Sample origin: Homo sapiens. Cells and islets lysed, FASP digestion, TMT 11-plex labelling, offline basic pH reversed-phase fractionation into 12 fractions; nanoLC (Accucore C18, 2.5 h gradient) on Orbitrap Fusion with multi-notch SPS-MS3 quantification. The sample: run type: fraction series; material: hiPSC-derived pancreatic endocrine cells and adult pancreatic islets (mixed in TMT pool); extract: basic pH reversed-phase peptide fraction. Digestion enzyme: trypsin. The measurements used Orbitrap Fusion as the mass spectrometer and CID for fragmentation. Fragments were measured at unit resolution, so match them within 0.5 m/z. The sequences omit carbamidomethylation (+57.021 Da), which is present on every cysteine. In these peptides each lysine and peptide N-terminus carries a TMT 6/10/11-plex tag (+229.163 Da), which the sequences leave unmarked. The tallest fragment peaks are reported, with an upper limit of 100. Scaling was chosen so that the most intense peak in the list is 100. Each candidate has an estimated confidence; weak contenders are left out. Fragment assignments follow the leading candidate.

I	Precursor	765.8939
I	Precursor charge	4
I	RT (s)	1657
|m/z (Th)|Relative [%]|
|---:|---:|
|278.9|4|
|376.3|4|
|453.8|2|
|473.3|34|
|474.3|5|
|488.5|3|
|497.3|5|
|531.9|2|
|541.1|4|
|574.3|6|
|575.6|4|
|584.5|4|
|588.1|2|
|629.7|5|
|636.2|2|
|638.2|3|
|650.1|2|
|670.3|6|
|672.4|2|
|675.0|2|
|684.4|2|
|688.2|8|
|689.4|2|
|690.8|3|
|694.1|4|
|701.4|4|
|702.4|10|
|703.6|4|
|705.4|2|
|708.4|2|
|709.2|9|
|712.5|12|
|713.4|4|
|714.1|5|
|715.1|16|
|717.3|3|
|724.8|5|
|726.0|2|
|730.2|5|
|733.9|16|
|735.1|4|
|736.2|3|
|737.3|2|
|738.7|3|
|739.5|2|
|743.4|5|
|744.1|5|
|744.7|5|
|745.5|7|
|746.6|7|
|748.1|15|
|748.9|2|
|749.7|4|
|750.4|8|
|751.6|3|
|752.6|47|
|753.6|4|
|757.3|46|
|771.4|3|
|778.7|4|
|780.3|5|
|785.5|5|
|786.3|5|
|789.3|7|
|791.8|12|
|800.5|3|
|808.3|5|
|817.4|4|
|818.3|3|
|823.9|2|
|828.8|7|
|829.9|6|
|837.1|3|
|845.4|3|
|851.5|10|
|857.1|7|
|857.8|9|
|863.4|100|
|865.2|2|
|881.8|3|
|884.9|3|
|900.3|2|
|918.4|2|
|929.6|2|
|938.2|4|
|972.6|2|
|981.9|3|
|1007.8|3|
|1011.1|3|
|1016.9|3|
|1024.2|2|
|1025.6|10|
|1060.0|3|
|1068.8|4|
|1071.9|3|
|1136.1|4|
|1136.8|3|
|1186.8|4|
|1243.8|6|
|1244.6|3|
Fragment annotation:
376.3,y1 +K
473.3,y2 +P
574.3,y3 +T
1025.6,y14 2+
750.4,b6
474.3,y2 isotope
751.6,b6 isotope
Possible peptides: {"ASTSSSSSSSSNQQTEKETNTPK": "99%"}
Mods: only the fixed ones | Elemental formula: C115[13C]12H213N32[15N]3O51 | Monoisotopic mass: 3059.5463 Da | Error: +0.1 ppm | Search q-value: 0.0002 | From protein: Ubiquitin-conjugating enzyme E2 E1 (UBE2E1, P51965) | Residues: 8-30 | Taxon: Homo sapiens | Observed mass: 3059.546 Da | Residues the ladder does not order: A1-S6, S10-N20